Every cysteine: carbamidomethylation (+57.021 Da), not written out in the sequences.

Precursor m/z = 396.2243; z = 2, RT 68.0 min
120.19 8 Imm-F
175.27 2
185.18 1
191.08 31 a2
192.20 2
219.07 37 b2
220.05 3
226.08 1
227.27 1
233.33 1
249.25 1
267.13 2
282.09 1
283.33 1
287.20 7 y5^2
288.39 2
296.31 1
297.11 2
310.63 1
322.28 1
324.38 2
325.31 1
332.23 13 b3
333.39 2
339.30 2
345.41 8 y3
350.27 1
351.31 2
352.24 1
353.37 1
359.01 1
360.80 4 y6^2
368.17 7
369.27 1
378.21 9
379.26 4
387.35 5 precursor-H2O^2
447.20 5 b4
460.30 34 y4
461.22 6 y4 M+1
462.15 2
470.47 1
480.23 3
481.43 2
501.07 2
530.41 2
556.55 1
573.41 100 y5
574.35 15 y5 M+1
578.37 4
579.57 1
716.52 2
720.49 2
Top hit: AFLDVAR (uncertain, 50%) / AFLDGLR (outside chance, 10%) / AFIDGLR (outside chance, 10%) / none of these (outside chance, 30%)
Neutral mass: 790.434 Da

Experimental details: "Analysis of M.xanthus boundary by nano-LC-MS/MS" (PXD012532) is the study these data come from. This one is from Myxococcus xanthus DK 1622. Experimental condition: strain: DK1622; material: colony cells from interaction zone; medium: CTT agar (1.5%); pairing: wild type with wild type (non-boundary); genotype: wild type. For digestion, trypsin was used. The instrument was LTQ Orbitrap Velos, and the fragmentation method was CID. Fragment tolerance: 0.5 m/z.